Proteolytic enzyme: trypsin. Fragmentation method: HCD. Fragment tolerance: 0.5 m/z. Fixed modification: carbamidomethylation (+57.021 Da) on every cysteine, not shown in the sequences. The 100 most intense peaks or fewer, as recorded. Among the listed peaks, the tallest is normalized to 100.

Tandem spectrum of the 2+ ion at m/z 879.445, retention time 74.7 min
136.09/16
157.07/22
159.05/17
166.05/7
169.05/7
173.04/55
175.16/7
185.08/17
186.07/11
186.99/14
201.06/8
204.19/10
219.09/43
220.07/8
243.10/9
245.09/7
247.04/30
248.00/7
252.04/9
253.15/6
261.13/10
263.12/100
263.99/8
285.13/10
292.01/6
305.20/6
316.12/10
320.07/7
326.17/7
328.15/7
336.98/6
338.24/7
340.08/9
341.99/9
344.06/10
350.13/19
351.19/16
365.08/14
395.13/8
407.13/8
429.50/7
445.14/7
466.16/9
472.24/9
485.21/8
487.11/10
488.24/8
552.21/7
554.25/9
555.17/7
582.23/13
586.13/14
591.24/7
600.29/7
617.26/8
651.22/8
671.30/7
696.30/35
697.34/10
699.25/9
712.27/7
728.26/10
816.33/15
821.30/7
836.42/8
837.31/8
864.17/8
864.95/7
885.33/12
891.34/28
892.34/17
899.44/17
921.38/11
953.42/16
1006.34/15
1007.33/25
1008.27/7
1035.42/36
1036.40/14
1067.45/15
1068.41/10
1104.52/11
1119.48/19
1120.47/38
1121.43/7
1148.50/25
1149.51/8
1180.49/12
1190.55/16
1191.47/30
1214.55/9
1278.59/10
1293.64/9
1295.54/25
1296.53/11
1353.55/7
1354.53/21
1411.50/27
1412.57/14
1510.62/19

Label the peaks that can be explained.
166.05 → y1
263.12 → y2
350.13 → y3
316.12 → b3
445.14 → b4
582.23 → b5
696.30 → b6
921.38 → b9
1035.42 → b10
1148.50 → b11
1295.54 → b12
245.09 → y2-H2O
1278.59 → b12-NH3
554.25 → a5
836.42 → a8
697.34 → b6 M+1
1036.40 → b10 M+1
1149.51 → b11 M+1
1296.53 → b12 M+1

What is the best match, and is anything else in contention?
{"TLTEHNPAGNIFISPF": "very strong"}

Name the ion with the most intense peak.
Ion: y2. m/z: 263.12. Corresponds to the last 2 residues (PF), charge 1+.

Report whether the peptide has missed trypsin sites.
Count: 0.